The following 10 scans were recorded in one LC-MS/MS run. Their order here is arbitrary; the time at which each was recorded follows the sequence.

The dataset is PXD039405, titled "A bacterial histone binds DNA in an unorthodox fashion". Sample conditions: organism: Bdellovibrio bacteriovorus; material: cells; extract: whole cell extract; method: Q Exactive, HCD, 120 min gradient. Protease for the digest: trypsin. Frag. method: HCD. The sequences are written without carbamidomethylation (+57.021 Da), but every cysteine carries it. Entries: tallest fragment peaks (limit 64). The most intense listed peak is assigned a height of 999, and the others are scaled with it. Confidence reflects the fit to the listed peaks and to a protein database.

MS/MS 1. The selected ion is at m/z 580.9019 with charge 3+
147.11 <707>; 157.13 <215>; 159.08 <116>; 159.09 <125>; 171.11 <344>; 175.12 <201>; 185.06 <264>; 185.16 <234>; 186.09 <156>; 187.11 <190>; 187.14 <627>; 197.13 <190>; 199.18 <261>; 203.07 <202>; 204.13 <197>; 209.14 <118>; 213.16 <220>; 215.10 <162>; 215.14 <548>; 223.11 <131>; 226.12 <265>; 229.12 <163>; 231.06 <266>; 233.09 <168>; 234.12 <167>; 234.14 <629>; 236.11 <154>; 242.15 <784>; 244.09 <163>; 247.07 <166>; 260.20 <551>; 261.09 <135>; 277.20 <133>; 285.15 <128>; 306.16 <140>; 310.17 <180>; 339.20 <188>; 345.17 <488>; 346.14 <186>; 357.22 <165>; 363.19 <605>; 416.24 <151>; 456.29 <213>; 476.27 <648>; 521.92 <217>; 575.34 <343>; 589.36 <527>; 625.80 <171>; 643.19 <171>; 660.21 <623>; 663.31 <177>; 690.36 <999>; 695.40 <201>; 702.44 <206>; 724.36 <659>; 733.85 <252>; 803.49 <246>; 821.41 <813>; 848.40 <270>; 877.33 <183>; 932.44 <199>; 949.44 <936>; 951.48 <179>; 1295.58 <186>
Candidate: DDEGNEMEMDVIESK
Match confidence: 99%
Peak annotations: 147.11 y1, 203.07 a2, 231.06 b2, 234.14 y2, 345.17 y3-H2O, 346.14 int(MDV), 363.19 y3, 476.27 y4, 575.34 y5, 643.19 b6-NH3, 660.21 b6, 690.36 y6, 821.41 y7, 932.44 y8-H2O
tR = 109.1 min

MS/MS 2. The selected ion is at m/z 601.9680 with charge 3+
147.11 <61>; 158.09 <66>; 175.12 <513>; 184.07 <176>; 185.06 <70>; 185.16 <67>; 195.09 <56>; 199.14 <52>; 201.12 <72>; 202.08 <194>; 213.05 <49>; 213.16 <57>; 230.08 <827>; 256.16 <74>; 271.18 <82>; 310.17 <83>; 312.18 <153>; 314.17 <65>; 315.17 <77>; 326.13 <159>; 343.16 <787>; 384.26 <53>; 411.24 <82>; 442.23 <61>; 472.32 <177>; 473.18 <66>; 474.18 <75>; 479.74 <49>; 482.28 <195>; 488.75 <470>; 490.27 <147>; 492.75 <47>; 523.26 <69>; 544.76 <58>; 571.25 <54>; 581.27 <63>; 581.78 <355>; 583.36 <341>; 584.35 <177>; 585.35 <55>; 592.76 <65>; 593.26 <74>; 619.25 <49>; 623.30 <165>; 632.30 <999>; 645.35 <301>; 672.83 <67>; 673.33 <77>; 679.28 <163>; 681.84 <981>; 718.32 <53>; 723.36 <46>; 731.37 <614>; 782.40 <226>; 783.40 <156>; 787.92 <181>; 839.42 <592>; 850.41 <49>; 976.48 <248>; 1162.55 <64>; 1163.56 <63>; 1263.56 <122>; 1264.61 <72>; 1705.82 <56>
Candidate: NDLVVTGEHGHYAVHR
Match confidence: 99%
Peak annotations: 158.09 y1-NH3, 175.12 y1, 185.16 int(LV-CO), 195.09 int(HG), 199.14 int(VV), 201.12 int(VT), 202.08 a2, 213.05 b2-NH3, 213.16 int(LV), 230.08 b2, 312.18 y2, 315.17 a3, 326.13 b3-NH3, 343.16 b3, 411.24 y3, 442.23 b4, 482.28 y4, 488.75 y8(2+), 544.76 y9-NH3(2+), 581.78 y10(2+), 623.30 y11-H2O(2+), 632.30 y11(2+), 645.35 y5, 672.83 y12-H2O(2+), 673.33 y12-H2O(2+) iso1, 681.84 y12(2+), 731.37 y13(2+), 782.40 y6, 787.92 y14(2+), 839.42 y7, 976.48 y8, 1162.55 y10
tR = 48.8 min

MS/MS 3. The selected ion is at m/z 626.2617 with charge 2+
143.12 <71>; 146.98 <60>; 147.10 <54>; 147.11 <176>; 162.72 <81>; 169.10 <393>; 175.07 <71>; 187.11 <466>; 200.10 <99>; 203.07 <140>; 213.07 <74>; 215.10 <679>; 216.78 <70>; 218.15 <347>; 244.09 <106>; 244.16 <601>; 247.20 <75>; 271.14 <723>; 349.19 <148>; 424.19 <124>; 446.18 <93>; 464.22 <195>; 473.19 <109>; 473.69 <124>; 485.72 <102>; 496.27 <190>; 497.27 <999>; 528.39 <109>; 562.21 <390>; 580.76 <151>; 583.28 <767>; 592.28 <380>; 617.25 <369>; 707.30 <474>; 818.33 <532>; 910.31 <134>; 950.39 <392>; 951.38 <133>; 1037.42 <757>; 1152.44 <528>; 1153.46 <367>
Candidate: VDSDQDQDMAK
Match confidence: 99%
Peak annotations: 147.11 y1, 175.07 int(DS-CO), 187.11 a2, 203.07 int(DS), 215.10 b2, 218.15 y2, 244.09 int(DQ), 349.19 y3, 464.22 y4, 592.28 y5, 617.25 precursor-H2O(2+), 707.30 y6, 818.33 y7-NH3, 950.39 y8, 1037.42 y9, 1152.44 y10
tR = 36.5 min

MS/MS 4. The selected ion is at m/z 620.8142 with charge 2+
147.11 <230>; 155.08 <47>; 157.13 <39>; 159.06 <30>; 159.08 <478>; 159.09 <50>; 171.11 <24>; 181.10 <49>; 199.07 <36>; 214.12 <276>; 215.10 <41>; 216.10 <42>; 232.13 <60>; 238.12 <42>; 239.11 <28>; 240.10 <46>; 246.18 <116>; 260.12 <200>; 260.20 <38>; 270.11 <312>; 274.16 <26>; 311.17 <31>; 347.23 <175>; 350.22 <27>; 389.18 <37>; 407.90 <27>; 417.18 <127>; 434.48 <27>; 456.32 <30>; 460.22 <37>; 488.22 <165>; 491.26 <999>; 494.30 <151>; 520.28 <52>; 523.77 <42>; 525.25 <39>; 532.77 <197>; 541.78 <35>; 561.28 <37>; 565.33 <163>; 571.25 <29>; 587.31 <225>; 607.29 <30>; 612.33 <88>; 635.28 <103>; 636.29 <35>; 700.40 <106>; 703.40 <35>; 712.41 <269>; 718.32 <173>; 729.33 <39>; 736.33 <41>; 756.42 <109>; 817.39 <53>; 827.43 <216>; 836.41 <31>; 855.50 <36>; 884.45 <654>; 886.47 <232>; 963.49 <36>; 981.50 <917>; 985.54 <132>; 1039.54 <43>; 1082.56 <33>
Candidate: TGTPGDFAFTVK
Match confidence: 99%
Peak annotations: 147.11 y1, 155.08 int(PG), 159.08 b2, 232.13 a3, 246.18 y2, 260.12 b3, 270.11 int(PGD), 347.23 y3, 417.18 int(PGDF), 488.22 int(PGDFA), 491.26 y9(2+), 494.30 y4, 532.77 y10-H2O(2+), 541.78 y10(2+), 561.28 y11-H2O(2+), 565.33 y5, 635.28 int(PGDFAF), 712.41 y6, 729.33 b8-H2O, 827.43 y7, 884.45 y8, 963.49 y9-H2O, 981.50 y9, 1082.56 y10
tR = 98.8 min

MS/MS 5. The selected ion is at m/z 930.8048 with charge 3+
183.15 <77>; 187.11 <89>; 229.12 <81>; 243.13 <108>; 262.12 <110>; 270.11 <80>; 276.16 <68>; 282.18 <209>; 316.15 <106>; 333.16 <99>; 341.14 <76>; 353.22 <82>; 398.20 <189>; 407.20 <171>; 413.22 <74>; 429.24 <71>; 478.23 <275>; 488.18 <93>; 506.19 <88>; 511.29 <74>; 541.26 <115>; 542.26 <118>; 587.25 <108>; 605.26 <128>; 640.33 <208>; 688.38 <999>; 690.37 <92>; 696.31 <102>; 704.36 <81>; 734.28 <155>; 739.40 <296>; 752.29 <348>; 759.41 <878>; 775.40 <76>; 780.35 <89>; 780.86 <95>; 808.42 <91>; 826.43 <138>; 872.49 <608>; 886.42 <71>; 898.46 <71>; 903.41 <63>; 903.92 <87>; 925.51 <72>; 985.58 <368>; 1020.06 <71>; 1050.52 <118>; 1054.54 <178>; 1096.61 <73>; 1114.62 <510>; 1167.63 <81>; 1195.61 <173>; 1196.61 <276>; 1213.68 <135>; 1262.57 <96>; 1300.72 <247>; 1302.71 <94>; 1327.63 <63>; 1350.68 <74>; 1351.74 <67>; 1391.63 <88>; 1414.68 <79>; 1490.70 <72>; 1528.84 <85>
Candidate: AGTEM(+15.99)VM(+15.99)PGDKIEVSVELIAPIAMEK
Match confidence: 99%
Peak annotations: 187.11 int(VS), 229.12 int(EV), 243.13 int(IE), 270.11 int(PGD), 276.16 y2, 282.18 int(IAP), 316.15 int(EVS), 341.14 b4-H2O, 353.22 int(APIA), 398.20 int(PGDK), 407.20 y3, 413.22 int(PIAM), 429.24 int(IEVS), 478.23 y4, 488.18 b5-H2O, 506.19 b5, 511.29 int(PGDKI), 541.26 b6-CH4SO, 542.26 int(PIAME), 587.25 b6-H2O, 605.26 b6, 640.33 int(PGDKIE), 688.38 y6, 696.31 b13(2+), 734.28 b7-H2O, 752.29 b7, 759.41 y7, 780.35 b15-H2O(2+), 780.86 b15-NH3(2+), 872.49 y8, 903.41 b17(2+), 903.92 b17(2+) iso1, 985.58 y9, 1020.06 y19(2+), 1096.61 y10-H2O, 1114.62 y10, 1213.68 y11, 1262.57 b12, 1300.72 y12, 1327.63 b13-CH4SO, 1391.63 b13, 1490.70 b14, 1528.84 y14
tR = 125.4 min

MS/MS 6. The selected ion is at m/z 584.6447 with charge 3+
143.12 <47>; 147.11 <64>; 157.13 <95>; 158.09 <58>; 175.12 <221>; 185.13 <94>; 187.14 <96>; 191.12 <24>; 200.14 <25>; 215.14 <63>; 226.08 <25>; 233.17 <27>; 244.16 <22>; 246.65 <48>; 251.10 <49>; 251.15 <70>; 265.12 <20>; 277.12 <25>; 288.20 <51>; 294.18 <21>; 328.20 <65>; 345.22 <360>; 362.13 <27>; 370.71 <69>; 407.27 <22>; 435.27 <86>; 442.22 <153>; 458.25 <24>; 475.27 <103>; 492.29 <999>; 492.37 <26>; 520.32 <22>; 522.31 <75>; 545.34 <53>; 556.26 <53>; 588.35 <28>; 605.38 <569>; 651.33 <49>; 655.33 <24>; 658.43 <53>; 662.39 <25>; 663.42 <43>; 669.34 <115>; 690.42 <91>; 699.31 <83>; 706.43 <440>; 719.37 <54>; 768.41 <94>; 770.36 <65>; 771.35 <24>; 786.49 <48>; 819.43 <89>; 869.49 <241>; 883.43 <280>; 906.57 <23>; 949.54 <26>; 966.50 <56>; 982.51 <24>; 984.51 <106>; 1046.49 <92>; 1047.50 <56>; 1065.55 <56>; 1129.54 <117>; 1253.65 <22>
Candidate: LALHSM(+15.99)VDYTLFGIR
Match confidence: 99%
Peak annotations: 157.13 a2, 158.09 y1-NH3, 175.12 y1, 185.13 b2, 187.14 int(TL-CO), 215.14 int(TL), 246.65 y4(2+), 251.15 int(LH), 265.12 int(YT), 288.20 y2, 328.20 y3-NH3, 345.22 y3, 407.27 a4, 435.27 b4, 442.22 b8(2+), 475.27 y4-NH3, 492.29 y4, 522.31 b5, 588.35 y5-NH3, 605.38 y5, 651.33 b6-H2O, 669.34 b6, 706.43 y6, 768.41 b7, 869.49 y7, 883.43 b8, 966.50 y8-H2O, 984.51 y8, 1129.54 b10-H2O, 1253.65 y11-CH4SO
tR = 117.3 min

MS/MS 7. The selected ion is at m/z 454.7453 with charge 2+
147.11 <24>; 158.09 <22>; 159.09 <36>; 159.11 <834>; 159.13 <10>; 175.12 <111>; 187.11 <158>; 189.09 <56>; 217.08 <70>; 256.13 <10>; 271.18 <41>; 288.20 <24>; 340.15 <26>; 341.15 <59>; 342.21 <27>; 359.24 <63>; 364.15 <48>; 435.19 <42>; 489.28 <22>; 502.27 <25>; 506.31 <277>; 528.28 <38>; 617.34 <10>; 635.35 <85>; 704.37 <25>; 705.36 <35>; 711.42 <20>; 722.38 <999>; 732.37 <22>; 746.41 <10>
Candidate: SVSEFALR
Match confidence: 99%
Peak annotations: 158.09 y1-NH3, 159.11 a2, 175.12 y1, 187.11 b2, 189.09 int(SE-CO), 217.08 int(SE), 256.13 b3-H2O, 271.18 y2-NH3, 288.20 y2, 342.21 y3-NH3, 359.24 y3, 364.15 int(SEF), 435.19 int(SEFA), 489.28 y4-NH3, 506.31 y4, 617.34 y5-H2O, 635.35 y5, 704.37 y6-H2O, 705.36 y6-NH3, 722.38 y6
tR = 75.7 min

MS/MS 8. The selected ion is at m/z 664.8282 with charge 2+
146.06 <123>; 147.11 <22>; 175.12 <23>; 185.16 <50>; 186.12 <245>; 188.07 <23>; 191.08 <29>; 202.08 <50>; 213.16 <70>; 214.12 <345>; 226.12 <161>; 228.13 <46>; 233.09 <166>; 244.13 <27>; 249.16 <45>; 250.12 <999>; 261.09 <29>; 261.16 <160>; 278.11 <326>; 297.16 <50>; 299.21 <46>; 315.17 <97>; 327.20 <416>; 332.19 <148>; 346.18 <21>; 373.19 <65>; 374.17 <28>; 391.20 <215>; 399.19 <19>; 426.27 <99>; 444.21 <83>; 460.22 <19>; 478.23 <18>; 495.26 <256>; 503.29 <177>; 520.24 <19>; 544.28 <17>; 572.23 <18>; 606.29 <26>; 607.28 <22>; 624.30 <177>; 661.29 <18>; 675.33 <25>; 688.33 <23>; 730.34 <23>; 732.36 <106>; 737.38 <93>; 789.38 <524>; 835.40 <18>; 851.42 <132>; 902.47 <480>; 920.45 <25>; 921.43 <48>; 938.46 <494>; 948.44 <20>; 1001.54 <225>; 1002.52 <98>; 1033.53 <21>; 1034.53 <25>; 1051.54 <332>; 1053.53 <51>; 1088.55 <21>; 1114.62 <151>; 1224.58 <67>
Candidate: NYLSNLEYANK
Match confidence: 99%
Peak annotations: 147.11 y1, 202.08 int(SN), 228.13 int(NL), 244.13 y2-NH3, 250.12 a2, 261.09 b2-NH3, 261.16 y2, 278.11 b2, 315.17 y3-NH3, 332.19 y3, 373.19 b3-H2O, 374.17 b3-NH3, 391.20 b3, 444.21 int(SNLE), 460.22 b4-H2O, 478.23 b4, 495.26 y4, 520.24 int(NLEY), 606.29 y5-H2O, 624.30 y5, 688.33 b6-NH3, 737.38 y6, 851.42 y7, 920.45 y8-H2O, 921.43 y8-NH3, 938.46 y8, 1033.53 y9-H2O, 1034.53 y9-H2O iso1, 1051.54 y9
Probably co-isolated: NVLVIGGGDGGTIR, 2+, precursor 664.37. Ions: 175.12 y1, 214.12 b2, 327.20 b3, 426.27 b4, 503.29 y5, 732.36 y8, 789.38 y9, 902.47 y10, 1001.54 y11, 1114.62 y12
tR = 90.7 min

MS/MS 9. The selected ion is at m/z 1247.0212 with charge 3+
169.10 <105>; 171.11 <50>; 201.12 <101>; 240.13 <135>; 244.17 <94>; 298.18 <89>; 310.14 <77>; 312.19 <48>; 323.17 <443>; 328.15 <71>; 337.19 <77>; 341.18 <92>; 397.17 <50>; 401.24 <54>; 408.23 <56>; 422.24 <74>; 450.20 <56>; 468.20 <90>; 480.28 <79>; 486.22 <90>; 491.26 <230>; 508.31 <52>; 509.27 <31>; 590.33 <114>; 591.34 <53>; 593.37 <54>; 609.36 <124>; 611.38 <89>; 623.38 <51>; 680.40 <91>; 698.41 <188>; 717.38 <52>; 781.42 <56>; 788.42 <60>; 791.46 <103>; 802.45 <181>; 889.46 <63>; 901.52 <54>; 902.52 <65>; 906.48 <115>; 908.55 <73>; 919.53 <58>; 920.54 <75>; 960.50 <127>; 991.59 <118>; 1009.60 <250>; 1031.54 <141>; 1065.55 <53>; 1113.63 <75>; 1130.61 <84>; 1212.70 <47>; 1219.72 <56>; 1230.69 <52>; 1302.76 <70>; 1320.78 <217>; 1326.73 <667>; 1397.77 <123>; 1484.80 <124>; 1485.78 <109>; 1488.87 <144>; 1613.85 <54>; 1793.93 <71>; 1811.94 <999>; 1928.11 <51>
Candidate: TVISPLSPLTPLTPAPAATVPTESAPVVAATAVESSAPK
Match confidence: 99%
Peak annotations: 169.10 int(PA), 171.11 int(VA), 201.12 b2, 240.13 int(APA), 244.17 y2, 298.18 y3-NH3, 310.14 int(PTE-H2O), 312.19 int(PLT), 328.15 int(PTE), 337.19 int(PAPA), 341.18 int(PAAT), 401.24 b4, 408.23 int(PAPAA), 480.28 b5-H2O, 486.22 int(PTESA), 508.31 int(PLSPL), 509.27 int(PAPAAT), 593.37 b6-H2O, 609.36 int(PLSPLT), 611.38 b6, 623.38 int(PLTPLT), 680.40 b7-H2O, 698.41 b7, 717.38 y7, 788.42 y8, 889.46 y9, 906.48 y19(2+), 908.55 b9, 960.50 y10, 991.59 b10-H2O, 1009.60 b10, 1031.54 y11, 1130.61 y12, 1219.72 b12, 1302.76 b13-H2O, 1320.78 b13, 1326.73 y14, 1397.77 y15, 1484.80 y16, 1488.87 b15, 1613.85 y17, 1793.93 y19-H2O, 1811.94 y19, 1928.11 b20
tR = 134.1 min

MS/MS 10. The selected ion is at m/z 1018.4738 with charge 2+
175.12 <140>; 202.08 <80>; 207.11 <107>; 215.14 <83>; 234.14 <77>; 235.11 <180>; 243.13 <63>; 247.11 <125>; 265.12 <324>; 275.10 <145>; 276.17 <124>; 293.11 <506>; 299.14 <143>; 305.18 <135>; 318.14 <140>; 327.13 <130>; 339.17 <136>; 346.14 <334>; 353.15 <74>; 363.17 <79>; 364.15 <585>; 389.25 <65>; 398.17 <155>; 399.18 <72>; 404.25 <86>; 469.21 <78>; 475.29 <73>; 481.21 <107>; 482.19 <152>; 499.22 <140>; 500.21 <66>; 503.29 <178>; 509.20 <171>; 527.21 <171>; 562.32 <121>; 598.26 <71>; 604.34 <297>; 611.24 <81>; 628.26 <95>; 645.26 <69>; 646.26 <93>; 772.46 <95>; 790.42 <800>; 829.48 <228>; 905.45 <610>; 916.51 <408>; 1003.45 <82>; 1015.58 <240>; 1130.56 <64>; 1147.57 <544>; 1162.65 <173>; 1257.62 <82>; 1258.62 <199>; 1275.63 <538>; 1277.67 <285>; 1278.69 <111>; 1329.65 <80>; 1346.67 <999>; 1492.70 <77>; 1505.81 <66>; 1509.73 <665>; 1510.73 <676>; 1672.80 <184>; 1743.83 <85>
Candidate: EYAYYAQEIDWTNLTR
Match confidence: 99%
Peak annotations: 175.12 y1, 207.11 int(YA-CO), 215.14 int(LT), 235.11 int(YA), 243.13 int(EI), 265.12 a2, 275.10 b2-H2O, 276.17 y2, 293.11 b2, 299.14 int(YY-CO), 327.13 int(YY), 346.14 b3-H2O, 363.17 int(YAQ), 364.15 b3, 389.25 y3, 469.21 int(AYYA), 499.22 a4, 503.29 y4, 509.20 b4-H2O, 527.21 b4, 604.34 y5, 790.42 y6, 905.45 y7, 1147.57 y9, 1257.62 y10-H2O, 1258.62 y10-NH3, 1275.63 y10, 1329.65 y11-NH3, 1346.67 y11, 1492.70 y12-NH3, 1509.73 y12, 1510.73 y12 iso1, 1672.80 y13, 1743.83 y14
tR = 128.2 min